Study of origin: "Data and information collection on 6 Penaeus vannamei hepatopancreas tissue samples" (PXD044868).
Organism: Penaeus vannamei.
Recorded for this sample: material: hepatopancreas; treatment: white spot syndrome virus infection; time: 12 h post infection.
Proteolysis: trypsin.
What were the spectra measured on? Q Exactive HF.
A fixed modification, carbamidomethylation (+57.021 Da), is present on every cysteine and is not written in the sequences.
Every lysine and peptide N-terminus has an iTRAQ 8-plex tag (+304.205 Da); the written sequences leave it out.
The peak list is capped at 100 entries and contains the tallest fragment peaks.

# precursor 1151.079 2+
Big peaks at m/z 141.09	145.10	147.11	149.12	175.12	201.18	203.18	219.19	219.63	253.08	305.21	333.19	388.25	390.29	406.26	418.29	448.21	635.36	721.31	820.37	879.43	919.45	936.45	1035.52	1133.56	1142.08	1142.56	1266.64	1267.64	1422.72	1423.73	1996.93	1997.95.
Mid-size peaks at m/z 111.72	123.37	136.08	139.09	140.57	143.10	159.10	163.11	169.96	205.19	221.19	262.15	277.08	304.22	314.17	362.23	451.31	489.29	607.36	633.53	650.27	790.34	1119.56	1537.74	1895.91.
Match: TTQEDGVFTVVVASDDASR - 99%
Mods: only the fixed ones; Elemental formula: C90[13C]7H157N26[15N]O37; Monoisotopic mass: 2300.1439 Da; Backbone bonds with an ion: 15 of 18; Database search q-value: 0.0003; Protein's organism: Penaeus vannamei
Peaks accounted for: 175.12: y1 | 262.15: y2 | 333.19: y3 | 406.26: b1 | 448.21: y4 | 489.29: b2-H2O | 607.36: a3 | 635.36: b3 | 650.27: y6 | 721.31: y7 | 820.37: y8 | 879.43: b5 | 919.45: y9 | 936.45: b6 | 1035.52: b7 | 1119.56: y11 | 1142.08: precursor-H2O²⁺ | 1142.56: precursor-NH3²⁺ | 1266.64: y12 | 1267.64: y12 isotope | 1422.72: y14 | 1423.73: y14 isotope | 1537.74: y15 | 1895.91: y18